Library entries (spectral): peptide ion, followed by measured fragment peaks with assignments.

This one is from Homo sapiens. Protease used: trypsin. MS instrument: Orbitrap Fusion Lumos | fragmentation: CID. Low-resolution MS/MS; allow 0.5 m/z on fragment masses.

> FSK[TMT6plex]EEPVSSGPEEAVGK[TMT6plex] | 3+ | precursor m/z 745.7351
230.1	5
343.2	11
359.2	4 (y1-NH3)
376.3	16 (y1)
377.3	4 (y1 13C)
432.3	5
433.3	98 (y2)
434.3	20 (y2 13C)
480.0	10 (y7++)
508.3	7 (y8++)
513.3	4
532.4	46 (y3)
533.4	13 (y3 13C)
549.6	4
551.9	7 (y9++)
553.2	4
567.6	4
595.4	10 (y10++)
602.3	10
603.4	27 (y4)
604.5	12 (y4 13C)
611.0	8
630.7	9
639.6	16 (b10++)
658.2	5
662.7	5
671.9	5
673.0	5
675.7	7
679.5	9
682.8	44
683.7	40
684.9	5
686.4	4
689.5	7
693.2	14 (y12++)
694.0	20
697.1	6
702.5	5
703.5	11 (b4-H2O)
706.2	5
709.5	4
710.5	9
712.6	9
713.9	12
722.4	5
724.2	14
724.9	12
728.4	30
729.4	6
730.4	6
731.5	5
732.4	8 (y5)
734.0	21
734.8	10
736.7	6
737.5	9
752.8	5
770.8	5
777.0	4
794.1	6
799.4	5
808.3	4
817.2	33 (b13++)
828.3	4
834.7	9
835.9	6
843.7	18
850.4	13 (b5)
851.5	12
852.8	66 (b14++)
853.4	13
884.3	11
885.2	6
887.4	5
888.6	6
893.3	25
902.3	100 (b15++)
903.0	25
903.9	5
921.9	8
930.8	17 (b16++)
931.5	4
958.6	13 (y7)
959.6	10 (y7 13C)
1015.6	7 (y8)
1016.6	7
1046.6	11 (b7)
1047.7	7 (b7 13C)
1063.8	13
1102.7	4 (y9)
1103.6	5
1133.5	11 (b8)
1148.7	11
1149.7	9
1189.9	6
1190.7	11
1220.7	6 (b9)
1277.7	6 (b10)
1278.8	7
ID confidence: 0.99

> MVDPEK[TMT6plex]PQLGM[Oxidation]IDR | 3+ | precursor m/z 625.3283
203.1	12 (a2)
221.1	5
230.1	7
231.0	7
274.2	9
292.8	4
295.1	4
346.1	16 (b3)
350.2	10
370.1	5
376.2	15
377.3	5
402.1	17
445.5	4
447.3	6
462.4	4
465.3	79 (b6++)
473.3	76 (y8++)
487.2	4
488.4	4
489.1	4
504.4	4
505.3	6
510.4	61 (y11+++)
512.9	9
513.8	5
516.5	4
519.4	17
527.5	4
530.3	4
543.2	4
544.4	4
548.7	34 (y12+++)
550.2	4 (y4)
552.3	10
553.3	4
561.4	5
570.4	5
572.3	5 (b5)
576.4	9
577.8	11 (b8++)
581.9	5
584.4	25
588.8	6
589.9	6
592.5	9
593.6	22
594.7	5
595.8	4
597.7	4
598.8	5
604.1	22
606.3	5
607.3	32 (y5)
608.3	9 (y5 13C)
609.4	5
613.4	6
614.3	4
616.4	22
617.2	7
618.5	4
619.5	4
629.1	4
634.4	13 (b9++)
649.0	6
651.9	13 (y9++)
654.1	5
661.8	17
662.6	7
663.5	4
685.4	5
699.5	14
720.3	10 (y6)
733.0	10
735.3	4
765.1	95 (y11++)
766.3	4
785.3	5
788.4	5
790.5	4
793.0	5
794.1	6
802.4	10
803.4	17
813.8	4
822.5	100 (y12++)
823.6	7
850.6	17 (b13++)
858.7	7
859.7	6
872.1	9 (y13++)
873.3	4
874.4	5
890.5	5
929.5	23 (b6)
930.5	5 (b6 13C)
945.5	56 (y8)
946.4	21 (y8 13C)
976.5	17
1037.6	6
ID confidence: 0.99

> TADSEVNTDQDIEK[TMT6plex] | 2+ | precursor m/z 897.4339
288.1	3 (b3)
314.1	3
332.1	2
376.3	30 (y1)
377.3	9 (y1 13C)
431.2	3
468.1	7
484.3	2
486.1	8 (b5-H2O)
487.2	6
504.2	10 (b5)
505.3	51 (y2)
506.3	20 (y2 13C)
567.0	5
568.2	2
575.4	3
585.2	20 (b6-H2O)
586.2	7
587.4	3
603.2	23 (b6)
604.3	10 (b6 13C)
605.2	2
618.4	18 (y3)
619.4	11
637.2	6
646.3	6
699.3	4 (b7-H2O)
700.3	9 (b7-NH3)
701.3	4 (b7-NH3 13C)
714.9	3
717.4	7 (b7)
718.2	5
719.3	2
733.4	22 (y4)
734.5	15
745.6	6
754.4	11 (y11++)
782.4	3
785.8	2
800.3	5 (b8-H2O)
801.4	8 (b8-NH3)
802.3	4 (b8-NH3 13C)
803.1	13
811.8	17
818.3	9 (b8)
819.3	5 (b8 13C)
843.4	3
844.5	5 (y5-NH3)
845.4	3 (y5-NH3 13C)
861.5	21 (y5)
862.5	18
871.7	5
878.1	2
880.2	34
881.0	10
889.1	52
890.1	4
916.3	3 (b9-NH3)
917.3	4
933.3	7 (b9)
934.4	10
960.4	2
976.5	24 (y6)
977.5	38
978.4	5
1044.4	3 (b10-NH3)
1045.5	6
1060.6	3 (y7-NH3)
1061.5	4 (b10)
1062.5	9
1077.6	26 (y7)
1078.6	38
1079.6	6
1159.5	3 (b11-NH3)
1160.5	2 (b11-NH3 13C)
1173.6	5 (y8-H2O)
1174.6	19 (y8-NH3)
1175.6	11 (y8-NH3 13C)
1176.5	8
1177.4	12
1191.6	48 (y8)
1192.6	100
1193.6	11
1254.5	3
1255.6	3
1262.6	3
1271.5	6 (b12-H2O)
1272.6	12 (b12-NH3 or y9-H2O)
1273.6	12 (y9-NH3)
1274.5	8 (y9-NH3 13C)
1289.6	6 (b12)
1290.6	32 (y9)
1291.7	36
1292.7	6
1384.5	3
1401.6	10 (b13-NH3)
1402.6	5
1418.6	5 (b13)
1419.7	20 (y10)
1420.7	7 (y10 13C)
ID confidence: 0.99